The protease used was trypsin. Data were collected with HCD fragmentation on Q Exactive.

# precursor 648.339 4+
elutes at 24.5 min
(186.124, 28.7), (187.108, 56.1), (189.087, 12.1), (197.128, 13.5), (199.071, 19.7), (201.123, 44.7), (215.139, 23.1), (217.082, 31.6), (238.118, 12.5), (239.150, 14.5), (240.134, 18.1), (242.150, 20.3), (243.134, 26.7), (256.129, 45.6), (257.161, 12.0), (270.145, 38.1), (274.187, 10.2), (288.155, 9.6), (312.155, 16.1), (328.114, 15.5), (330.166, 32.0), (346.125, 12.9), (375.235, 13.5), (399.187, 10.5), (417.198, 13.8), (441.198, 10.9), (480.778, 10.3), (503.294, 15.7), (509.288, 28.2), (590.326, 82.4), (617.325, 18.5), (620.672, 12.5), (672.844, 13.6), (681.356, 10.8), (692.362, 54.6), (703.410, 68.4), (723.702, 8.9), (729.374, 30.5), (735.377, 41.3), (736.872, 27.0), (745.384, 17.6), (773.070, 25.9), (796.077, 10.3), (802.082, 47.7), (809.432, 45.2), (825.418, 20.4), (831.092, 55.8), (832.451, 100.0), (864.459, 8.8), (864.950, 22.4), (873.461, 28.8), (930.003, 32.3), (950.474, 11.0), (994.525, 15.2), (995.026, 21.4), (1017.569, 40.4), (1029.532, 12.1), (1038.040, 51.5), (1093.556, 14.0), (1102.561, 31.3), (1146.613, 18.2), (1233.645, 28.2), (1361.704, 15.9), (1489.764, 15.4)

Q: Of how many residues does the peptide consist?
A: Peptide length = 23 residues.

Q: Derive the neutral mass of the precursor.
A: 2589.327 Da [(m/z − 1.00728) × 4].

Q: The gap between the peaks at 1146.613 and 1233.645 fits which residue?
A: The spacing of 87.032 matches serine (S), whose residue mass is 87.032.

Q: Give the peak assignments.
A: 186.124 = int(GK) | 187.108 = b2 | 189.087 = int(ES-CO) | 199.071 = int(ES-H2O) | 201.123 = int(SL) | 215.139 = int(LE-CO) | 217.082 = int(ES) | 242.150 = int(LQ) | 243.134 = int(LE) | 256.129 = b3-H2O | 257.161 = y2-NH3 | 270.145 = int(SSL-H2O) | 274.187 = y2 | 288.155 = int(SSL) | 312.155 = int(SLE-H2O) | 328.114 = int(ESE-H2O) | 330.166 = int(SLE) | 346.125 = int(ESE) | 375.235 = y3 | 417.198 = int(SSLE) | 480.778 = y8++ | 503.294 = y4 | 509.288 = y9++ | 590.326 = y5 | 617.325 = y11++ | 672.844 = y12-NH3++ | 681.356 = y12++ | 692.362 = y18+++ | 703.410 = y6 | 735.377 = y19+++ | 736.872 = y13-NH3++ | 745.384 = y13++ | 802.082 = y21+++ | 809.432 = y14++ | 831.092 = y22+++ | 832.451 = y7 | 864.459 = y15-H2O++ | 864.950 = y15-NH3++ | 873.461 = y15++ | 930.003 = y16++ | 994.525 = y17++ | 995.026 = y17++ 13C | 1017.569 = y9 | 1029.532 = y18-NH3++ | 1038.040 = y18++ | 1093.556 = y19-H2O++ | 1102.561 = y19++ | 1146.613 = y10 | 1233.645 = y11 | 1361.704 = y12 | 1489.764 = y13

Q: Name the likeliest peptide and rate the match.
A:
* VSSLESELQKQQSEGKEISQTVR | almost certain, 99%

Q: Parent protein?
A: Cell wall lytic enzyme (VSAL_I1622, B6EMC4), residues 46 to 68.

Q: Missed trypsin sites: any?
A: Cleavage was missed after K10 and K16, for a total of 2.

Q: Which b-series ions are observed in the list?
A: b2.

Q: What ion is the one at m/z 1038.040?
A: The peak at m/z 1038.040 comes from y18++, that is, the last 18 residues (SELQKQQSEGKEISQTVR), charge 2+.